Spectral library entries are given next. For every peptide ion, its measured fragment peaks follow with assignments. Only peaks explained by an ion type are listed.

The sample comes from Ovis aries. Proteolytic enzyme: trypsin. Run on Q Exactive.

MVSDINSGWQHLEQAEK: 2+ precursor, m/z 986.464
147.113 | 25 = y1
203.121 | 100 = a2
231.116 | 57 = b2
258.145 | 14 = y2-18
276.156 | 10 = y2
316.150 | 13 = SDI internal
318.149 | 9 = b3
347.195 | 16 = y3
415.165 | 12 = b4-18
433.175 | 48 = b4
457.245 | 9 = y4-18
458.225 | 13 = y4-17
475.251 | 16 = y4
508.253 | 10 = QHLE internal
604.294 | 36 = y5
717.380 | 34 = y6
836.422 | 10 = y7-18
854.439 | 72 = y7
965.473 | 19 = y8-17
982.493 | 18 = y8
1168.575 | 20 = y9
1225.598 | 39 = y10
1312.631 | 31 = y11
1409.645 | 12 = y12-17
1426.680 | 40 = y12
1741.807 | 12 = y15
1742.800 | 15 = y15 M+1
Chance of being right: 99%